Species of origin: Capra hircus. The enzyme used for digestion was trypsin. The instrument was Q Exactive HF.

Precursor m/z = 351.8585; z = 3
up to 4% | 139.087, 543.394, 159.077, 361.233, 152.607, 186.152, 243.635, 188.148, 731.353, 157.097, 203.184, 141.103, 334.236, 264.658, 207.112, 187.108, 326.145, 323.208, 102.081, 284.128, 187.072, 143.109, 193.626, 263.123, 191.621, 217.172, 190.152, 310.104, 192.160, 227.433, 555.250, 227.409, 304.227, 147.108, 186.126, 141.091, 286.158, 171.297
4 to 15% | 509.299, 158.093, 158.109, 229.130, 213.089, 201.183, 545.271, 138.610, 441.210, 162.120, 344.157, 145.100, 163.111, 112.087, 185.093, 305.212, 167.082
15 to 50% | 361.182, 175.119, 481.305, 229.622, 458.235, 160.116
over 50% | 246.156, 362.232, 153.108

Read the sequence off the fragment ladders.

The precursor at m/z 351.8585 with charge 3+ has a neutral mass of 1052.554 Da.

The y series is read from the C-terminus and starts from water plus a proton (19.018):
y1 175.119: +156.101 = R
y2 246.156: +71.037 = A
y3 361.182: +115.026 = D
y4 458.235: +97.053 = P
y5 545.271: +87.036 = S
End of the y ladder to MH+: 508.29 = a gap, perhaps F + G, after taking off the terminal +304.21

Reading from the N-terminal end, the b series starts at a proton (1.007):
b1 362.232: +361.225 = G with the terminal +304.21
b2 509.299: +147.067 = F

The peptide comes out as (itraq8)-GFSPDAR, calculated mass 1052.556 Da.

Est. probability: 0.99
Annotation: 112.087 imm R-NH3 | 157.097 int SP-CO | 158.093 y1-NH3 | 159.077 int DA-CO | 167.082 int SP-H2O | 175.119 y1 | 185.093 int SP | 187.072 int DA | 213.089 int PD | 229.130 y2-NH3 | 229.622 y4^2 | 246.156 y2 | 305.212 intact tag | 334.236 a1 | 344.157 y3-NH3 | 361.182 y3 | 362.232 b1 | 441.210 y4-NH3 | 458.235 y4 | 481.305 a2 | 509.299 b2 | 545.271 y5